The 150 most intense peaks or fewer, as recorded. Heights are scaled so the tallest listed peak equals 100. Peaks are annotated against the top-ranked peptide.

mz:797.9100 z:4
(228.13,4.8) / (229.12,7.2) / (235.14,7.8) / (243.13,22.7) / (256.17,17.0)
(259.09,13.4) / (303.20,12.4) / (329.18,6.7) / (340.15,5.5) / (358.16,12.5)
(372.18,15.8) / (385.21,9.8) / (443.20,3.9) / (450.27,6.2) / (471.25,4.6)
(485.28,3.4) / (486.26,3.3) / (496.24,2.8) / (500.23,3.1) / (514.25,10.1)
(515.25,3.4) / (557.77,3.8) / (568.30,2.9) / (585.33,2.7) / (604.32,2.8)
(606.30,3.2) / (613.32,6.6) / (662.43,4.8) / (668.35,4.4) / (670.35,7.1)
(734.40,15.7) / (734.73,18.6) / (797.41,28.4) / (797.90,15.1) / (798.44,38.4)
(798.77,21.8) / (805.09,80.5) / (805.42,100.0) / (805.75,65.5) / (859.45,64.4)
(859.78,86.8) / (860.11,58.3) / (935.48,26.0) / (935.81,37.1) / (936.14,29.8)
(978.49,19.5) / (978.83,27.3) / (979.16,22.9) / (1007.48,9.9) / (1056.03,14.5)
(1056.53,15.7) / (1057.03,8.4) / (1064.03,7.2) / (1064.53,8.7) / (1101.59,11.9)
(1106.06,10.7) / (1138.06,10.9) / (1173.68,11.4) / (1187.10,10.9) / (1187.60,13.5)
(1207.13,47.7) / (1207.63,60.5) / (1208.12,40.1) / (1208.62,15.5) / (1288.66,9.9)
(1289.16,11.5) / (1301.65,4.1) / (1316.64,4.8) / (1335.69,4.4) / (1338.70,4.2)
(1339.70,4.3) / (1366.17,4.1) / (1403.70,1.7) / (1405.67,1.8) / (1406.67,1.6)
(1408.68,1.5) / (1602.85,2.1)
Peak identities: 805.42 y22 3+ M+1, 859.78 y23 3+ M+1, 805.09 y22 3+, 805.75 y22 3+ M+2, 859.45 y23 3+, 1207.63 y22 2+ M+1, 860.11 y23 3+ M+2, 1207.13 y22 2+, 1208.12 y22 2+ M+2, 935.81 y25 3+ M+1, 936.14 y25 3+ M+2, 978.83 y26 3+ M+1, 935.48 y25 3+, 979.16 y26 3+ M+2, 243.13 internal LE, 978.49 y26 3+, 734.73 y20 3+ M+1, 256.17 b3, 372.18 internal LEE, 734.40 y20 3+, 1208.62 y22 2+ M+3, 259.09 internal EE, 358.16 internal EEV, 303.20 y3, 1289.16 y23 2+ M+1, 514.25 b5, 1288.66 y23 2+, 385.21 b4, 229.12 internal EV, 613.32 b6, 450.27 y4, 340.15 internal EEV-H2O, 662.43 y6, 228.13 internal LGG, 471.25 internal LEEV, 515.25 b5 M+1, 486.26 a5, 496.24 b5-H2O, 585.33 a6
Putative peptide: AALEEVYPDLTPEENRRNSLGGDVLFVGK
Confidence: highly likely
Not ruled out: -
Mods: none
Monoisotopic mass: 3187.6150 Da
Share of listed intensity explained: 76%
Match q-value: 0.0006
Measured neutral mass: 3187.611 Da
Order not fixed by the main ion series: A1-L3, P8-D9, L10-D23, V24-L25, V27-K29

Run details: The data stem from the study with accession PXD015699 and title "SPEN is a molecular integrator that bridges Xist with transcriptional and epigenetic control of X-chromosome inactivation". Species of origin: Mus musculus. Recorded for this sample: material: nuclear extract; extract: GFP-trap immunoprecipitate. Cleaved with trypsin. Acquired on Q Exactive HF-X with HCD.